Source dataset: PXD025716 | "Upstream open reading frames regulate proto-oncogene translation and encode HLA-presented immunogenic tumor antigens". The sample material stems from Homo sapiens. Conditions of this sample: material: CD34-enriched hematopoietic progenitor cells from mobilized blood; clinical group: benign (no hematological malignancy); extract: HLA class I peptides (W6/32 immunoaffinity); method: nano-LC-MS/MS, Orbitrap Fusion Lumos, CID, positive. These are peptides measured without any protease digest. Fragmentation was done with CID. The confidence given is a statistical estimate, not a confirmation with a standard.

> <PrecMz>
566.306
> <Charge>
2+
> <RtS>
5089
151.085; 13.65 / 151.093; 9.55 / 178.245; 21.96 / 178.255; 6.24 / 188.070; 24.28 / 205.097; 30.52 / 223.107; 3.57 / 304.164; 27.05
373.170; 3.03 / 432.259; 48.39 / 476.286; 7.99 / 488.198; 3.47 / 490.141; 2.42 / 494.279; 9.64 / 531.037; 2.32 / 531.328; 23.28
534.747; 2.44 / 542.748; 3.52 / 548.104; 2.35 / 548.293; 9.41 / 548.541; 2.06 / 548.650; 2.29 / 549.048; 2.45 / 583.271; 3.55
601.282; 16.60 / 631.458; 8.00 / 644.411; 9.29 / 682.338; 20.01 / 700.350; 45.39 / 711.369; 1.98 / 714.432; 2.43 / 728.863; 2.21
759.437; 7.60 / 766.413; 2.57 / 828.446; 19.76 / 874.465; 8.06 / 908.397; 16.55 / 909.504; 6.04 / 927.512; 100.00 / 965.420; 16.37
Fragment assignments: y1 (205.097), y2 (304.164), b4 (373.170), y3 (432.259), b5 (488.198), y8^2 (494.279), y4 (531.328), b6-H2O (583.271), b6 (601.282), y5 (644.411), b7-H2O (682.338), b7 (700.350), y6 (759.437), b8 (828.446), y7 (874.465), b9-H2O (909.504), b9 (927.512)
Hits:
1. GSLDDLVKVW: 0.99
Modified residues: none
Formula: C52H82N12O16
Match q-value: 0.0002
Taxon: Homo sapiens
Measured neutral mass: 1130.597 Da
Order not shown by the fragments: G1-S2